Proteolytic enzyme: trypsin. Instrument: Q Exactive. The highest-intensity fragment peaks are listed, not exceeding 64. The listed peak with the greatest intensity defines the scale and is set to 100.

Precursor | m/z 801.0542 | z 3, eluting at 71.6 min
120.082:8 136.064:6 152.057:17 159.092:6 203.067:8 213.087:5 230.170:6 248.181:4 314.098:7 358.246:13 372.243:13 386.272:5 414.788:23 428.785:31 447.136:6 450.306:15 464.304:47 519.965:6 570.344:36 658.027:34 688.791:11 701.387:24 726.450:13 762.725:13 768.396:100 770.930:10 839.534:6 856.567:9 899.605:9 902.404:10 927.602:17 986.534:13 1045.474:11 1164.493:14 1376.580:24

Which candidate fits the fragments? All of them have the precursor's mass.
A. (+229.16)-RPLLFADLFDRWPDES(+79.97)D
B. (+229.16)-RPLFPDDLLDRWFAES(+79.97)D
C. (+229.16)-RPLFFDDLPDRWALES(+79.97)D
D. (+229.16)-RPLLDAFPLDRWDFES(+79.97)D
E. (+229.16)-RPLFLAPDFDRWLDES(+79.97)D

Choose E, (+229.16)-RPLFLAPDFDRWLDES(+79.97)D.

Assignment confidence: 99%
Peak labels: [(386.272, "b1"), (372.243, "b4(2+)"), (856.567, "b5"), (428.785, "b5(2+)"), (927.602, "b6"), (464.304, "b6(2+)"), (570.344, "b8(2+)"), (701.387, "b10(2+)"), (986.534, "b14(2+)"), (203.067, "y2-98"), (447.136, "y4-98"), (902.404, "y7-98"), (1164.493, "y9-98"), (1376.580, "y11-98"), (688.791, "y11-98(2+)"), (726.450, "b4-17"), (839.534, "b5-17"), (770.930, "b11-17(2+)"), (899.605, "a6"), (768.396, "p-98(3+)"), (213.087, "int(PD)"), (120.082, "F immonium"), (159.092, "W immonium"), (230.170, "whole tag")]